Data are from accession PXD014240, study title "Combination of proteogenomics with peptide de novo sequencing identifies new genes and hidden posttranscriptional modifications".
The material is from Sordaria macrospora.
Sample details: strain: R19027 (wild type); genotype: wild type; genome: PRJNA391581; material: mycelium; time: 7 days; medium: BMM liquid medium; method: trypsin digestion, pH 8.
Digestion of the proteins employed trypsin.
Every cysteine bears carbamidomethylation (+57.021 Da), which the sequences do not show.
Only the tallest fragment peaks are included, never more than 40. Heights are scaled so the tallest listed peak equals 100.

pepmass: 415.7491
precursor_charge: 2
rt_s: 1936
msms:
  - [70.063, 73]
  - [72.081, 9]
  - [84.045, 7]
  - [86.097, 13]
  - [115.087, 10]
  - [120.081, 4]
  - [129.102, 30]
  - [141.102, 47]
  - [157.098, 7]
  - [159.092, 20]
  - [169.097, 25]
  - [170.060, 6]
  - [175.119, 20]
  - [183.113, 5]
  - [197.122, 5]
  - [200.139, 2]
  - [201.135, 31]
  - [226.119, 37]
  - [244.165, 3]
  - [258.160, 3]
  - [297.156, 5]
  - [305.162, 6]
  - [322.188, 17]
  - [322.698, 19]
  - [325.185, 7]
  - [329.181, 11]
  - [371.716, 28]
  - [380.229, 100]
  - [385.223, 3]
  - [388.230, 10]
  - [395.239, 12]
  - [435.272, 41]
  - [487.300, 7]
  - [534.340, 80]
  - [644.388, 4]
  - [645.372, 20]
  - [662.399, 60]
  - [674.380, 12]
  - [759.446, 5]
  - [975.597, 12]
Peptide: APQVLFR
Confidence: 0.99
Also possible: none
Modified residues: none | Molecular formula: C39H63N11O9 | Calculated mass: 829.4810 Da | Error: +3.2 ppm | Matched intensity: 65% | Bond coverage: 6 of 6 | Protein: Arp2/3 complex 34 kDa subunit (SMACR_00432, A0A8S8ZUI1) | Organism: Sordaria macrospora
Matched peaks: [(72.08, "imm. V"), (84.05, "imm. Q-17"), (86.10, "imm. L/I"), (120.08, "imm. F"), (141.10, "a2"), (169.10, "b2"), (175.12, "y1"), (226.12, "int(PQ)"), (297.16, "b3"), (305.16, "y2-17"), (322.19, "y2"), (325.19, "int(PQV)"), (371.72, "y6-17^2+"), (380.23, "y6^2+"), (435.27, "y3"), (534.34, "y4"), (645.37, "y5-17"), (662.40, "y5"), (759.45, "y6")]